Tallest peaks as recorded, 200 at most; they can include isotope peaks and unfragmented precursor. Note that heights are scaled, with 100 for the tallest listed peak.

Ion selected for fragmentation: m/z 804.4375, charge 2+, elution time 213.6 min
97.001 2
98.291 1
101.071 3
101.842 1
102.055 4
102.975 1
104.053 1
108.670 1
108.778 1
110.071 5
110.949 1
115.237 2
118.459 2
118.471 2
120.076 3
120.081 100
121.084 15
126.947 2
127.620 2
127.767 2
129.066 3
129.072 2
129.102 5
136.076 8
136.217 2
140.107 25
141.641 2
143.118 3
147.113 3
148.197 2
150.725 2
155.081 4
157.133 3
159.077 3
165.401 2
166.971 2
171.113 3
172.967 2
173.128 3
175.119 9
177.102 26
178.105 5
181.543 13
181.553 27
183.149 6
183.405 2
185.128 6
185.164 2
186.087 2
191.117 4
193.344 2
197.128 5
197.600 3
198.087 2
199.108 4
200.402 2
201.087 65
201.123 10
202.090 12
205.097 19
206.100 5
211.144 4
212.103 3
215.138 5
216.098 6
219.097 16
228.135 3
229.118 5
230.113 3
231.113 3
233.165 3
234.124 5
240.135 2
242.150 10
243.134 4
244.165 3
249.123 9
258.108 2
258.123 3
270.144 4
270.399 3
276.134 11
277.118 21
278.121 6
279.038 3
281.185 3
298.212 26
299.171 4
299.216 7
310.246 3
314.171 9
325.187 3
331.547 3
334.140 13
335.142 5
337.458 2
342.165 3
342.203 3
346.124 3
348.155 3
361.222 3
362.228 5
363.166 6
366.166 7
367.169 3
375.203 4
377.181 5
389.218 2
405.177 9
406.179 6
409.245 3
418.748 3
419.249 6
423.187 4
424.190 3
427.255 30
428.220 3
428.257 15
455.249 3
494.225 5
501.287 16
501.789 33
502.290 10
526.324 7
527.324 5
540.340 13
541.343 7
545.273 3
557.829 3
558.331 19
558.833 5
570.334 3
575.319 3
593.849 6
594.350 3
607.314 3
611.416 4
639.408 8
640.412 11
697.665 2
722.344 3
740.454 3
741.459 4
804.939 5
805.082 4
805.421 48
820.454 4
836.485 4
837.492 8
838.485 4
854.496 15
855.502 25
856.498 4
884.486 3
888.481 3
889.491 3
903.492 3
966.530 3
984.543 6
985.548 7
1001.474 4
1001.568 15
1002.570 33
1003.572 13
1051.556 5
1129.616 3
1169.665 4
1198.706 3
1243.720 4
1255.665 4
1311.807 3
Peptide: LK[Propionyl]EIVTNFLAGFEA (very likely)
PTMs: propionylation on K2 | Chemical formula: C76H118N16O22 | Precursor error: -0.1 ppm | Share of listed intensity explained: 41% | Backbone bonds with an ion: 11 of 13 | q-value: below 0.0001 | Organism: Homo sapiens | Observed mass: 1606.860 Da | Order not fixed by the main ion series: L1-K2, E13-A14
Identified fragments: 120.081 (F immonium); 201.087 (y2-H2O); 427.255 (b3); 298.212 (b2); 501.287 (b8²⁺); 219.097 (y2); 428.257 (b3 isotope); 854.496 (b7); 1001.568 (b8); 121.084 (F immonium isotope); 334.140 (int(GFE)); 540.340 (b4); 202.090 (y2-H2O isotope); 276.134 (int(AGF)); 242.150 (int(LAG)); 405.177 (y4-H2O); 639.408 (b5); 526.324 (int(K[Propionyl]EIV)); 985.548 (b8-NH3 isotope); 541.343 (b4 isotope); 366.166 (y3); 299.216 (b2 isotope); 984.543 (b8-NH3); 363.166 (int(TNF)); 494.225 (y5); 527.324 (int(K[Propionyl]EIV) isotope); 335.142 (int(GFE) isotope); 836.485 (b7-H2O); 611.416 (a5); 375.203 (int(NFL)); 423.187 (y4); 102.055 (E immonium); 281.185 (b2-NH3); 607.314 (y6); 348.155 (y3-H2O); 740.454 (b6); 418.748 (b7-H2O²⁺); 557.829 (b9²⁺); 409.245 (b3-H2O); 342.203 (int(EIV)); 367.169 (y3 isotope); 389.218 (int(FLAG))

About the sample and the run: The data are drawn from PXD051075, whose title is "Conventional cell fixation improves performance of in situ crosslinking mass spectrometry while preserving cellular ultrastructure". The study covers Escherichia coli and Homo sapiens. The study tests whether pre-fixing cells with 4% formaldehyde, optionally followed by Triton X-100 permeabilization, preserves cell structure and improves in situ protein labeling and crosslinking for crosslinking mass spectrometry. These runs are monovalent NHS-ester labeling experiments in A549 lung carcinoma cells, comparing live cells with formaldehyde-fixed and fixed plus permeabilized cells, to measure the percent of the proteome labeled. The sample: strain: A549; material: cells; treatment: no fixation; dose: 1 mM labeling reagent; time: 30 min labeling; medium: Ham's F-12K with 10% FBS. The proteins had been digested by trypsin. The spectra come from Orbitrap Eclipse, and fragmentation was by HCD.